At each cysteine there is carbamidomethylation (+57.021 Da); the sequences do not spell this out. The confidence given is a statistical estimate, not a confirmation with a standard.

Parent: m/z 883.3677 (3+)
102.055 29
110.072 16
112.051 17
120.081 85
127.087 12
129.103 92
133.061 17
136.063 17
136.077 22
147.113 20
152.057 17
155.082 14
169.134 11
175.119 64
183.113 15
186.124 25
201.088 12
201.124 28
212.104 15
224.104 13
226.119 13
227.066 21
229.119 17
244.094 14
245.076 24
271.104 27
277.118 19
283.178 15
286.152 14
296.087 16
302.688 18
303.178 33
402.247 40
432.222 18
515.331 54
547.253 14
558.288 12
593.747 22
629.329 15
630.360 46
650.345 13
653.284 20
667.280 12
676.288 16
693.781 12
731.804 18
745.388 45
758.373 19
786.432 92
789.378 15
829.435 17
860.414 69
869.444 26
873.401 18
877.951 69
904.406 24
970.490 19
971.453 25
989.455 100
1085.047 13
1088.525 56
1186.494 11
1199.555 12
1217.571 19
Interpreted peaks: y1 = 175.12, y2 = 303.18, y3 = 402.25, y4 = 515.33, y5 = 630.36, y6 = 745.39, y7 = 860.41, y8 = 989.46, y9 = 1088.53, y10 = 1217.57, b2 = 186.12, b5 = 558.29, b6 = 629.33, b7 = 758.37, b8 = 873.40, y2-17 = 286.15, y8-18 = 971.45, y10-18 = 1199.56, b11-98 = 1186.49, b11-98^2+ = 593.75, b12-98^2+ = 667.28, b13-98^2+ = 731.80, EA internal = 201.09, EV-28 internal = 201.12, DE-18 internal = 227.07, EV internal = 229.12, DE internal = 245.08, FE internal = 277.12, Imm-E = 102.06, Imm-F = 120.08
Likeliest peptide: GKKDEAEDES(+79.97)DFEVEDDDIVQR (confidence 0.99)
Mods: phosphorylation on S10
Monoisotopic mass: 2647.0810 Da
Precursor mass error: +0.1 ppm
Bonds covered: 15 of 21
Protein: Pre-rRNA processing protein Esf1 (NCU04485, Q7RYC2)
Protein's organism: Neurospora crassa
Precursor neutral mass: 2647.081 Da
Order not shown by the fragments: G1-K2, K3-E5, E9-F12

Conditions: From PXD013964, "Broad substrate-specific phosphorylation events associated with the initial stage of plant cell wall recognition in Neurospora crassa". Organism(s): Neurospora crassa. Sample conditions: strain: FGSC 2489; genotype: wild type; medium: Vogel's salts, pre-grown on 2% sucrose; treatment: D-xylose; dose: 2 mM; time: 2 minute; extract: IMAC phosphopeptide enrichment. Digestion enzyme: trypsin. Spectra were acquired on Q Exactive.